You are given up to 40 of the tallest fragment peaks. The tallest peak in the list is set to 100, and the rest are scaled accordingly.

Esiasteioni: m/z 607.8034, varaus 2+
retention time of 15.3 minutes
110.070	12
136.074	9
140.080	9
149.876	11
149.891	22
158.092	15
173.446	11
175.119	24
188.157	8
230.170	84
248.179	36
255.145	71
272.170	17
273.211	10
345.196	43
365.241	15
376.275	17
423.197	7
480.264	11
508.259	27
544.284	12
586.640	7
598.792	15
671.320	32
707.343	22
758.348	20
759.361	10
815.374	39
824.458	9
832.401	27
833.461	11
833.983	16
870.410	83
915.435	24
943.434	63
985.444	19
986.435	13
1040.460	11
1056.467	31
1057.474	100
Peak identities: 175.119 (y1 +R); 272.170 (y2 +P); 544.284 (y5 +SGQ); 707.343 (y6 +Y); 870.410 (y7 +Y); 345.196 (b1 +[TMT6plex]-D); 508.259 (b2 +Y); 671.320 (b3 +Y); 758.348 (b4 +S); 815.374 (b5 +G); 943.434 (b6 +Q); 158.092 (y1-NH3); 255.145 (y2-NH3); 480.264 (a2); 915.435 (a6); 598.792 (parent-H2O++); 136.074 (imm. Y); 230.170 (whole tag)
Best hit: [TMT6plex]-DYYSGQPR
Match confidence: 99%
PTMs: a TMT 6/10/11-plex tag on the N-terminus | Chemical formula: C51[13C]4H80N13[15N]O17 | Neutral mass: 1213.592 Da | Order not fixed by the main ion series: none

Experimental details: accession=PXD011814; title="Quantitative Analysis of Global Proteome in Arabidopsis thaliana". Sample organism: Arabidopsis thaliana. Quantitative proteomics of Arabidopsis thaliana seedlings comparing the gr1 mutant with wild type. Samples were TMT 6-plex labelled, pooled and fractionated by high pH reverse-phase HPLC, so each run is one fraction of the mixed sample. enzyme=trypsin. Precursors were fragmented using HCD; instrument: Q Exactive.